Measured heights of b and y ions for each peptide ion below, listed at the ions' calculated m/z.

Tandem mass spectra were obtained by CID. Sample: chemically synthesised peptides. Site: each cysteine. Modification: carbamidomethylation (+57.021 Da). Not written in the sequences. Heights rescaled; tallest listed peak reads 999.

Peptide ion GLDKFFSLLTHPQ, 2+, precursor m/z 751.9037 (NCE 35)
244.13	336	y2
286.14	23	b3
381.19	88	y3
398.21	1	b7++
398.22	1	y7++
414.23	133	b4
471.76	1	y8++
482.24	163	y4
511.29	1	b9++
545.29	8	y9++
561.30	345	b5
595.32	371	y5
609.34	305	y10++
630.34	63	b11++
666.85	187	y11++
678.87	29	b12++
708.37	528	b6
708.40	528	y6
723.39	13	y12++
795.40	613	b7
795.44	613	y7
908.49	240	b8
942.50	999	y8
1021.57	190	b9
1089.57	828	y9
1122.62	175	b10
1217.67	15	y10
1259.68	556	b11
1332.69	16	y11
1356.73	4	b12

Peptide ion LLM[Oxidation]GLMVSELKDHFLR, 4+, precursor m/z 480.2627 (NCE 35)
175.12	6	y1
191.45	1	y4+++
218.14	3	y3++
227.18	64	b2
272.49	3	y6+++
286.67	5	y4++
288.20	13	y2
310.18	14	y7+++
344.18	10	y5++
353.20	6	y8+++
374.21	30	b3
382.21	60	y9+++
408.23	17	y6++
415.23	63	y10+++
431.23	32	b4
435.27	175	y3
458.91	77	y11+++
464.77	108	y7++
495.26	10	b13+++
496.61	13	y12+++
515.61	202	y13+++
529.29	50	y8++
544.28	64	b14+++
544.32	64	b5
564.63	999	y14+++
572.81	260	y9++
602.32	236	y15+++
616.34	8	b11++
622.34	122	y10++
673.86	5	b12++
675.36	91	b6
687.86	158	y11++
742.39	19	b13++
744.41	25	y12++
772.92	45	y13++
774.43	20	b7
815.45	3	y6
846.43	7	y14++
861.46	3	b8
872.46	2	b15++
928.54	1	y7
990.50	1	b9
1103.58	1	b10
1144.61	1	y9

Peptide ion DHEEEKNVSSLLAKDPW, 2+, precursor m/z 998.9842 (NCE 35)
302.15	163	y2
382.14	38	b3
417.18	72	y3
465.26	4	y8++
491.22	3	b8++
511.18	36	b4
534.73	1	b9++
545.27	69	y4
558.31	3	y10++
578.25	3	b10++
615.33	3	y11++
616.31	105	y5
634.79	16	b11++
640.22	76	b5
679.38	4	y12++
691.33	24	b12++
726.85	54	b13++
729.39	51	y6
743.90	7	y13++
768.32	36	b6
790.90	215	b14++
808.42	10	y14++
842.48	25	y7
848.41	999	b15++
872.94	53	y15++
882.36	25	b7
896.94	72	b16++
929.51	43	y8
941.47	627	y16++
981.43	207	b8
1016.54	50	y9
1068.46	41	b9
1115.61	19	y10
1155.49	34	b10
1229.65	44	y11
1268.58	98	b11
1357.75	55	y12
1381.66	194	b12
1452.70	146	b13
1486.79	33	y13
1580.79	150	b14
1615.83	23	y14
1695.82	403	b15
1744.88	15	y15
1792.87	1	b16

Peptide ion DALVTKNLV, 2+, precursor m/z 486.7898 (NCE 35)
187.07	130	b2
231.17	47	y2
237.16	1	y4++
300.16	575	b3
345.21	11	y3
371.71	58	b7++
393.76	151	y7++
399.22	700	b4
428.25	439	b8++
473.31	142	y4
500.27	92	b5
574.36	999	y5
628.37	43	b6
673.42	779	y6
742.41	271	b7
786.51	123	y7
855.49	663	b8
857.55	12	y8

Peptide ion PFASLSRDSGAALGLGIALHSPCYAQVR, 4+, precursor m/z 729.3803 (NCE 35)
237.15	1	y4++
245.13	31	b2
274.19	6	y2
316.17	26	b3
373.18	4	y9+++
402.25	15	y3
403.20	18	b4
434.55	1	y11+++
437.72	11	b8++
447.22	23	y7++
472.25	8	y12+++
473.28	22	y4
481.24	12	b9++
490.73	46	y8++
491.25	14	y13+++
509.75	20	b10++
516.28	18	b5
545.27	137	b11++
547.96	8	y15+++
559.26	86	y9++
580.79	380	b12++
585.65	27	y16+++
603.31	10	b6
609.33	68	y17+++
615.81	157	y10++
636.35	26	y5
637.33	289	b13++
645.69	41	b20+++
651.32	184	y11++
665.84	333	b14++
674.70	30	b21+++
681.03	6	y20+++
707.05	10	b22+++
707.87	235	y12++
719.37	8	y21+++
722.38	36	b15++
736.38	224	y13++
750.89	139	b16++
759.41	28	b7
760.39	8	b23+++
771.40	24	y22+++
792.92	260	y14++
796.38	15	y6
807.44	63	b17++
814.75	14	b24+++
821.43	999	y15++
838.43	95	b25+++
842.95	151	b18++
867.12	197	y25+++
874.44	19	b8
877.97	242	y16++
881.11	19	b26+++
893.43	199	y7
899.50	54	b19++
914.13	105	b27+++
949.01	8	y18++
961.47	15	b9
977.52	26	y19++
980.46	166	y8
1018.50	17	b10
1021.04	25	y20++
1089.53	29	b11
1117.52	68	y9
1140.08	5	b23++
1156.60	1	y22++
1160.57	80	b12
1230.60	15	y10
1257.13	2	b25++
1273.65	13	b13
1300.17	1	y25++
1301.64	6	y11
1321.16	1	b26++
1330.68	16	b14
1370.70	1	b27++
1414.73	1	y12
1471.75	2	y13
1500.78	1	b16
1797.99	1	b19

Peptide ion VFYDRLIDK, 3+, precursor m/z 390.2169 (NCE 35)
147.11	5	y1
188.12	1	y3++
247.14	91	b2
262.14	3	y2
322.71	12	y5++
341.17	2	b5++
375.22	4	y3
380.22	18	y6++
397.71	1	b6++
410.21	1	b3
454.26	2	b7++
461.75	999	y7++
488.31	2	y4
511.77	8	b8++
525.23	1	b4
535.29	251	y8++
644.41	1	y5
681.34	1	b5
759.44	1	y6
794.42	3	b6
907.50	1	b7

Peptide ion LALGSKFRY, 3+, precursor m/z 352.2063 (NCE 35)
182.08	1	y1
185.13	108	b2
243.13	6	y3++
285.68	1	b6++
298.21	12	b3
307.18	2	y4++
338.18	1	y2
355.23	1	b4
359.22	1	b7++
379.20	68	y6++
435.75	999	y7++
442.27	1	b5
471.26	641	y8++
485.25	15	y3
570.36	1	b6
613.35	1	y4
700.38	1	y5
757.40	2	y6
870.48	1	y7

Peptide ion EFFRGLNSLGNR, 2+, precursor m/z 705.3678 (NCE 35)
277.12	17	b2
289.16	15	y2
346.18	95	y3
387.22	1	y7++
424.19	18	b3
459.27	50	y4
493.78	44	y9++
532.78	4	b9++
546.30	123	y5
567.31	46	y10++
580.29	148	b4
618.31	315	b11++
637.31	53	b5
640.85	999	y11++
660.34	162	y6
750.39	62	b6
773.43	100	y7
830.45	423	y8
864.44	74	b7
951.47	56	b8
986.55	6	y9
1064.55	124	b9
1121.57	60	b10
1133.62	7	y10
1235.62	178	b11
1280.69	65	y11

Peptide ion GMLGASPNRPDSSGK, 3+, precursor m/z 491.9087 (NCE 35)
147.11	1	y1
189.07	112	b2
204.13	1	y2
247.12	1	y5++
291.17	1	y3
295.64	1	y6++
302.15	99	b3
359.17	21	b4
373.69	2	y7++
378.20	6	y4
430.21	72	b5
442.72	10	b9++
479.24	76	y9++
517.24	20	b6
522.76	118	y10++
548.76	1	b11++
558.28	84	y11++
586.79	636	y12++
590.28	7	y6
592.28	1	b12++
614.30	4	b7
635.80	3	b13++
643.33	999	y13++
728.34	1	b8
746.38	1	y7
860.42	1	y8
957.47	1	y9
1044.51	1	y10

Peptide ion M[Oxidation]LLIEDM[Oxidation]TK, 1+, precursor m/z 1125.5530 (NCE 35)
374.21	301	b3
395.20	640	y3
487.29	182	b4
510.22	844	y4
616.34	212	b5
639.27	999	y5
731.36	498	b6
752.35	714	y6
865.43	623	y7
878.40	167	b7
978.52	207	y8
979.45	739	b8

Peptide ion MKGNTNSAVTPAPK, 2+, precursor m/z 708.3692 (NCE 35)
244.17	360	y2
260.14	132	b2
315.20	48	y3
317.16	37	b3
342.21	2	y7++
367.17	25	b7++
412.26	550	y4
431.21	59	b4
452.22	4	b9++
493.27	5	y10++
513.30	613	y5
532.25	62	b5
550.29	17	y11++
551.27	5	b11++
578.80	16	y12++
586.79	30	b12++
612.37	196	y6
642.85	419	y13++
646.30	67	b6
683.41	196	y7
733.33	35	b7
770.44	211	y8
804.37	75	b8
884.48	266	y9
903.44	413	b9
985.53	236	y10
1004.48	381	b10
1099.57	137	y11
1101.54	34	b11
1156.60	999	y12
1172.57	474	b12
1269.63	17	b13
1284.69	21	y13

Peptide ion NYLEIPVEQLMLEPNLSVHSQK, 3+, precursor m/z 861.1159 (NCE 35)
250.13	20	y4++
275.17	29	y2
278.11	47	b2
343.19	15	y6++
362.20	15	y3
391.20	129	b3
456.75	33	y8++
499.26	36	y4
505.27	34	y9++
520.24	92	b4
598.33	33	y5
626.34	56	y11++
633.32	97	b5
685.36	64	y6
730.38	205	b6
748.40	168	y13++
798.45	102	y7
812.43	68	y14++
829.45	251	b7
876.95	8	y15++
912.49	14	y8
958.49	56	b8
975.01	999	y17++
1009.54	80	y9
1031.55	367	y18++
1086.55	38	b9
1096.07	583	y19++
1110.57	37	b19++
1138.59	42	y10
1152.62	562	y20++
1199.63	12	b10
1218.12	51	b21++
1234.15	31	y21++
1251.67	90	y11
1330.67	4	b11
1443.76	6	b12
1495.79	10	y13

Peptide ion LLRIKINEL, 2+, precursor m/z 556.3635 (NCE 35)
227.18	68	b2
261.14	38	y2
365.23	14	y6++
369.27	66	b6++
375.19	85	y3
383.28	187	b3
426.29	175	b7++
443.28	247	y7++
488.27	325	y4
490.82	999	b8++
496.36	145	b4
499.82	770	y8++
616.37	77	y5
624.46	364	b5
729.45	66	y6
737.54	374	b6
851.58	243	b7
885.55	70	y7
980.63	45	b8
998.64	9	y8

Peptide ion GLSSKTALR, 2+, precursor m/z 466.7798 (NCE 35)
171.11	118	b2
175.12	103	y1
237.14	6	b5++
258.14	60	b3
288.20	80	y2
294.70	66	y5++
323.18	2	b7++
338.21	103	y6++
345.18	36	b4
359.24	186	y3
379.72	41	b8++
381.73	999	y7++
438.27	148	y8++
460.29	645	y4
473.27	23	b5
574.32	494	b6
588.38	189	y5
645.36	39	b7
675.41	224	y6
758.44	103	b8
762.45	322	y7
875.53	2	y8